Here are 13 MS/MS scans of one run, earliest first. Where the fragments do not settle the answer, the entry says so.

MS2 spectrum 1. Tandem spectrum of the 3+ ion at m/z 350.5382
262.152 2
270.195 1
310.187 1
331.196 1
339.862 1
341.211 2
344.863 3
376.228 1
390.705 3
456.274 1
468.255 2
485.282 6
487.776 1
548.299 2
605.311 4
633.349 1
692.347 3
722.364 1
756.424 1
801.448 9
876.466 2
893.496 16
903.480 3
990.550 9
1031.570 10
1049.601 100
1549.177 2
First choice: RLASGFRSR
Match confidence: 95%
Mods: none
Elemental formula: C44H76N18O12
Theoretical neutral mass: 1048.5890 Da
Precursor neutral mass: 1048.593 Da
Fragment annotation:
y2 262.152
y7++ 390.705
y8 893.496
b2 270.195
b5 485.282
y4-NH3 548.299
y5-NH3 605.311
y6-NH3 692.347
y8-NH3 876.466
b5-NH3 468.255
parent-NH3+++ 344.863
parent 1049.601

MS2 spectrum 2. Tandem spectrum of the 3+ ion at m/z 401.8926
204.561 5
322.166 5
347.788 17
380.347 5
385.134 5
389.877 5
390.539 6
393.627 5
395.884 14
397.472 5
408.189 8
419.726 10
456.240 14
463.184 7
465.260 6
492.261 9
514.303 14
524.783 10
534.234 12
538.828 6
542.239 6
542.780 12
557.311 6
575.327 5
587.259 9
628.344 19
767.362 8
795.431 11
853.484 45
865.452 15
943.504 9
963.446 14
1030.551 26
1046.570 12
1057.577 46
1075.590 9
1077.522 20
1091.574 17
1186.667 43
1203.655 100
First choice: unassigned
Precursor neutral mass: 1202.656 Da

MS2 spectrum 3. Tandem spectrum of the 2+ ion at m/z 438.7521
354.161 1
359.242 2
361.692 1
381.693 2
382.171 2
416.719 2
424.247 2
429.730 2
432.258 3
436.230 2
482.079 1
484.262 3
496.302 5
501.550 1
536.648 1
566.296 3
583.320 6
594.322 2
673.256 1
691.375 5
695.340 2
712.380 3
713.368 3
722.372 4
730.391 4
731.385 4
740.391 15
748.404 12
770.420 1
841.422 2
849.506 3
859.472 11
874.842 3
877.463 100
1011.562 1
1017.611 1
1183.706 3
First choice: KGPSNVFK
Match confidence: 99%
Mods: none
Elemental formula: C40H65N11O11
Theoretical neutral mass: 875.4865 Da
Precursor neutral mass: 875.490 Da
Fragment annotation:
y5 594.322
y6 691.375
y7 748.404
b5 484.262
b6 583.320
b7 730.391
y7-NH3 731.385
b6-NH3 566.296
b7-H2O 712.380
b7-NH3 713.368

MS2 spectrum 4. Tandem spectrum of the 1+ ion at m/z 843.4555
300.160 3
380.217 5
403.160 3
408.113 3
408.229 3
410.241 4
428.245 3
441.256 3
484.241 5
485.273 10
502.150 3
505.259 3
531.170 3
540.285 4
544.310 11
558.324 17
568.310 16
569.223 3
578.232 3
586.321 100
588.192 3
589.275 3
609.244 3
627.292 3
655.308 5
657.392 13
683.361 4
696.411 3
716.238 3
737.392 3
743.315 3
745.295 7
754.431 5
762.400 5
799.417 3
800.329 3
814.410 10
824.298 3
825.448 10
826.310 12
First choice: GELKGTPAA
Match confidence: 95%
Mods: none
Elemental formula: C36H62N10O13
Theoretical neutral mass: 842.4498 Da
Precursor neutral mass: 842.448 Da
Fragment annotation:
y6 544.310
y7 657.392
b3 300.160
b4 428.245
b5 485.273
b6 586.321
b7 683.361
b8 754.431
b4-H2O 410.241
b6-H2O 568.310
b8-NH3 737.392
a6 558.324
parent-H2O 825.448

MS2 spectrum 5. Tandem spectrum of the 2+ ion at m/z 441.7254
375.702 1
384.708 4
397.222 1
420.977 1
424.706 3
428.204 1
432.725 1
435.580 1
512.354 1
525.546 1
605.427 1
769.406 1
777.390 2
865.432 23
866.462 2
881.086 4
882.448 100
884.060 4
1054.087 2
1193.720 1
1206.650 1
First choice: not identified
Precursor neutral mass: 881.436 Da

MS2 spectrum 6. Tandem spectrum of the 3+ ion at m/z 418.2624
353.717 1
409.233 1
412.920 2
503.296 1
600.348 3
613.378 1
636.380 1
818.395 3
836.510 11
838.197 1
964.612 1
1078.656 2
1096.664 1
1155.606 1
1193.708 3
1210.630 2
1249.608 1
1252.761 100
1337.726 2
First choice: RLRNLPTINR
Match confidence: 90%
Mods: none
Elemental formula: C53H97N21O14
Theoretical neutral mass: 1251.7524 Da
Precursor neutral mass: 1251.765 Da
Fragment annotation:
y4 503.296
y5 600.348
y9 1096.664
b8 964.612
b9 1078.656
parent 1252.761

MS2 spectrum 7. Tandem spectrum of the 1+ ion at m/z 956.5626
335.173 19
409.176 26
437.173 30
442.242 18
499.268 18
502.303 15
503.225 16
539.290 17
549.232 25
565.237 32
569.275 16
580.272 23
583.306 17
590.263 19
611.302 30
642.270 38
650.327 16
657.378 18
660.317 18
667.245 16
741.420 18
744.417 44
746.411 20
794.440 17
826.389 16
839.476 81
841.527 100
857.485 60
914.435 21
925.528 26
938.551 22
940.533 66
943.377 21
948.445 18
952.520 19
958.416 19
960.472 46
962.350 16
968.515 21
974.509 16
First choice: DAVRGQIVV
Match confidence: 90%
Mods: none
Elemental formula: C41H73N13O13
Theoretical neutral mass: 955.5451 Da
Precursor neutral mass: 955.555 Da
Fragment annotation:
y8 841.527
b4 442.242
b5 499.268
b8 839.476
parent-H2O 938.551

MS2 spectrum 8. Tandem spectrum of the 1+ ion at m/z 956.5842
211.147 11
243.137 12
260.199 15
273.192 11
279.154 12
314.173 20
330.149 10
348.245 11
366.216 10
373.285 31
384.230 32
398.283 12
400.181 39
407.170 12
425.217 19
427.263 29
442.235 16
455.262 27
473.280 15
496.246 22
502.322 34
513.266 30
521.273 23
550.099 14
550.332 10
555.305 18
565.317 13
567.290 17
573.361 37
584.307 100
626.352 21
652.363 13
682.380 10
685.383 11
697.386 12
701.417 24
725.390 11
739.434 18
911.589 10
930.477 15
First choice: ALAQAELLK
Match confidence: 95%
Mods: none
Elemental formula: C43H77N11O13
Theoretical neutral mass: 955.5702 Da
Precursor neutral mass: 955.577 Da
Fragment annotation:
y2 260.199
y3 373.285
y4 502.322
y5 573.361
y6 701.417
b4 384.230
b5 455.262
b6 584.307
b7 697.386
b4-H2O 366.216
b6-NH3 567.290
a5 427.263
int. EL 243.137
int. AEL 314.173
int. AQAE 400.181
int. QAEL 442.235

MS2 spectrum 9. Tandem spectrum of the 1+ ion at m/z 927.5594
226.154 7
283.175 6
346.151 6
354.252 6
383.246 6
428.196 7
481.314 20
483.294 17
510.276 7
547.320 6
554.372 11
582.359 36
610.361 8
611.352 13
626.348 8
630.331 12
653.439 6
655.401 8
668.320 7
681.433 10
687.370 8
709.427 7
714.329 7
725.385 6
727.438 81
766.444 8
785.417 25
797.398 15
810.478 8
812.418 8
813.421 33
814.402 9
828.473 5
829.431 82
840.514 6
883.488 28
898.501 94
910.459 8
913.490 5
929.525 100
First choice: SLPKGVVEV
Match confidence: 95%
Mods: none
Elemental formula: C42H74N10O13
Theoretical neutral mass: 926.5437 Da
Precursor neutral mass: 926.552 Da
Fragment annotation:
y7 727.438
y8 840.514
b5 483.294
b6 582.359
b7 681.433
b8 810.478
y7-H2O 709.427
a6 554.372
a7 653.439
int. PKG 283.175
int. PKGVV 481.314
int. PKGVVE 610.361

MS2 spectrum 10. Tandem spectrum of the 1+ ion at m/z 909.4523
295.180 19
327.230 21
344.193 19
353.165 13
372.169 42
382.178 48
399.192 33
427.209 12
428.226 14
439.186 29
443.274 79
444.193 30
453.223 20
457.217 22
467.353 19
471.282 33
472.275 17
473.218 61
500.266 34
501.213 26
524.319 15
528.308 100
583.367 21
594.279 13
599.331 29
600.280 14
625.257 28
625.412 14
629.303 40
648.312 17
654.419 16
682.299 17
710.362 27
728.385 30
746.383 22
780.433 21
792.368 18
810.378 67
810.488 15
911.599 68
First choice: VKGWGAEY
Match confidence: 95%
Mods: none
Elemental formula: C43H60N10O12
Theoretical neutral mass: 908.4392 Da
Precursor neutral mass: 908.445 Da
Fragment annotation:
y3 382.178
y4 439.186
y5 625.257
y6 682.299
y7 810.378
b4 471.282
b5 528.308
b6 599.331
b7 728.385
y7-H2O 792.368
b7-H2O 710.362
int. GWGA 372.169
int. WGAE 444.193

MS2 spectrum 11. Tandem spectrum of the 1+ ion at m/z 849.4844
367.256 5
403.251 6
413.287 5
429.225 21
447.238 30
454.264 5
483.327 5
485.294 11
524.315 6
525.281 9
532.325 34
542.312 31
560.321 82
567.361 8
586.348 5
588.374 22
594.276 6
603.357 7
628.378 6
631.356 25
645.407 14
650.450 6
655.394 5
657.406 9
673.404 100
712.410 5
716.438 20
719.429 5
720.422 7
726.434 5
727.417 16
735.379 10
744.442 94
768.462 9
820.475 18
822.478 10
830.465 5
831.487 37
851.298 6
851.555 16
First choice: FNGKLLAS
Match confidence: 95%
Mods: none
Elemental formula: C39H64N10O11
Theoretical neutral mass: 848.4756 Da
Precursor neutral mass: 848.477 Da
Fragment annotation:
y6 588.374
b4 447.238
b5 560.321
b6 673.404
b7 744.442
b4-H2O 429.225
b5-H2O 542.312
b6-H2O 655.394
b7-H2O 726.434
b7-NH3 727.417
a5 532.325
a6 645.407
a7 716.438

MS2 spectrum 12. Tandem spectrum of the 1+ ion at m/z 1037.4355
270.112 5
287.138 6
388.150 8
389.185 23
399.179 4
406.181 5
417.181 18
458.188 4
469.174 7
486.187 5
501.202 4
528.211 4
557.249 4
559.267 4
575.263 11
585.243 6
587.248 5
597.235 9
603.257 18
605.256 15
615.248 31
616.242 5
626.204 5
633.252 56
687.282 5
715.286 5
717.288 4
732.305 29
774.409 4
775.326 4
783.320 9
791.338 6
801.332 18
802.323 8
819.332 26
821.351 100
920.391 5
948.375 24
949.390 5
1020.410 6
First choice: SEPDGFWEA
Match confidence: 95%
Mods: none
Elemental formula: C47H60N10O17
Theoretical neutral mass: 1036.4138 Da
Precursor neutral mass: 1036.428 Da
Fragment annotation:
y7 821.351
b5 486.187
b6 633.252
b7 819.332
b8 948.375
b6-H2O 615.248
a5 458.188
a6 605.256
a7 791.338
a8 920.391
int. PDG 270.112
int. PDGF 417.181
int. PDGFW 603.257
int. PDGFWE 732.305
b6-H2O iso1 616.242
b8 iso1 949.390

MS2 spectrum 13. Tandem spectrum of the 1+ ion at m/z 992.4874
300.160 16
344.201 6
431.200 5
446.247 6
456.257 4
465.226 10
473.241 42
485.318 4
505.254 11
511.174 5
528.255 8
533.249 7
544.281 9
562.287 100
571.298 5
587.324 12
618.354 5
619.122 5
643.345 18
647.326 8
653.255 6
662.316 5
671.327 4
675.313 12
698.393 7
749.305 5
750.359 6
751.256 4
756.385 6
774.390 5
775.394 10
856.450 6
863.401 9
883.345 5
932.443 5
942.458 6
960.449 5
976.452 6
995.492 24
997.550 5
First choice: IEGMPFVEA
Match confidence: 95%
Mods: none
Elemental formula: C45H69N9O14S
Theoretical neutral mass: 991.4685 Da
Precursor neutral mass: 991.480 Da
Fragment annotation:
y4 465.226
y5 562.287
y7 750.359
b3 300.160
b4 431.200
b5 528.255
b6 675.313
b7 774.390
y5-H2O 544.281
b7-H2O 756.385
a6 647.326
int. PFV 344.201
int. PFVE 473.241

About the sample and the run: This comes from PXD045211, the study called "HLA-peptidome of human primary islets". This one is from Homo sapiens. The study asks how interferon-alpha changes the HLA class I peptide repertoire presented by pancreatic beta cells, relevant to type 1 diabetes. This dataset holds the validation arm: HLA-I-bound peptides eluted from untreated primary human islet preparations from two non-diabetic donors, each injected twice. Conditions of this sample: material: pancreatic islets; clinical group: non-diabetic donor; treatment: none (untreated); extract: HLA class I-bound peptides (W6/32 immunoprecipitation). The analysis was done without digesting the sample with a protease. Acquisition was done on timsTOF SCP.